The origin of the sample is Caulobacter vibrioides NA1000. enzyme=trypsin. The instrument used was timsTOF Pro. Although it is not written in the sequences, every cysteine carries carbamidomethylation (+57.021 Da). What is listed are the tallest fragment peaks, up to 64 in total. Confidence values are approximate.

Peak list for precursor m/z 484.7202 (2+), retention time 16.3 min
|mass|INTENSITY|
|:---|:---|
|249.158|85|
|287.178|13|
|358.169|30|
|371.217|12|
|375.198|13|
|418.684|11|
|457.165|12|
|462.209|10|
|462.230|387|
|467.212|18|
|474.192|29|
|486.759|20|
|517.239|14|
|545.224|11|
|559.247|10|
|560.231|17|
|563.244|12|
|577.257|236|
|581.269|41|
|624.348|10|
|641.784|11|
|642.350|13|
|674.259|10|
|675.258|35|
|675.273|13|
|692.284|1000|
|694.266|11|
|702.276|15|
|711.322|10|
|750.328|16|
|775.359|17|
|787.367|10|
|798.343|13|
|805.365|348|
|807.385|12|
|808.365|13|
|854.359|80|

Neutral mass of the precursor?
The calculation (m/z − 1.00728) × 2 returns 967.426 Da.

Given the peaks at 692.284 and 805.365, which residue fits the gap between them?
Observed 113.081, residue mass 113.084, matched to leucine or isoleucine (L/I).

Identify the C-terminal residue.
E (glutamate).

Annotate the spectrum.
375.198 [y(3) +RAE], 462.230 [y(4) +S], 577.257 [y(5) +D], 692.284 [y(6) +D], 805.365 [y(7) +L], 358.169 [y(3)-NH3], 559.247 [y(5)-H2O], 560.231 [y(5)-NH3], 675.258 [y(6)-NH3], 249.158 [a(2)], 474.192 [int. DDSR]

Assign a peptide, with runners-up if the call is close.
YLDDSRAE - secure

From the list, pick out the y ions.
y3, y4, y5, y6 and y7.

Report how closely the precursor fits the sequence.
m/z calculated: 484.7196. Resulting error: +1.2 ppm.